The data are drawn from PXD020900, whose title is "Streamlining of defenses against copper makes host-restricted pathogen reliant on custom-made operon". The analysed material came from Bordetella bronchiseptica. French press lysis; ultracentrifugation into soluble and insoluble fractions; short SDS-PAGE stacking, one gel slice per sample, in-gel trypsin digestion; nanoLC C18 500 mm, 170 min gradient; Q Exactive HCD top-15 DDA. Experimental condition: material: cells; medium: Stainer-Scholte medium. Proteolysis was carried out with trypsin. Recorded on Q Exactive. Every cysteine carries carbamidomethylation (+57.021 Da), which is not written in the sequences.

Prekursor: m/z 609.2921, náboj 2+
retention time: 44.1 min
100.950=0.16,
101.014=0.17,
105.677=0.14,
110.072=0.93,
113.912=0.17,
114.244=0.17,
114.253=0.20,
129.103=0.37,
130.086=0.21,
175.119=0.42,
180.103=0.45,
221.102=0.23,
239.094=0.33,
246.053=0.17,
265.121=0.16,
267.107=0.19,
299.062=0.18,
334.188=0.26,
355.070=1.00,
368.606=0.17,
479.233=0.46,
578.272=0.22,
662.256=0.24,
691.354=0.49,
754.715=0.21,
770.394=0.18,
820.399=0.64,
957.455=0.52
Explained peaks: {"175.119": "y1", "578.272": "y5", "691.354": "y6", "820.399": "y7", "957.455": "y8", "479.233": "y8^2+", "334.188": "b3-64", "267.107": "int. HE", "110.072": "immonium H"}
Rank 1: LM[Oxidation]HELCTAAR, probability 0.99
Modified residues: oxidation on M2
Calculated monoisotopic mass: 1216.5693 Da
Mass error: +0.3 ppm
Matched intensity: 46%
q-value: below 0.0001
Taxon: Bordetella bronchiseptica
Measured neutral mass: 1216.570 Da
Residues the ladder does not order: L1-M2, C6-A9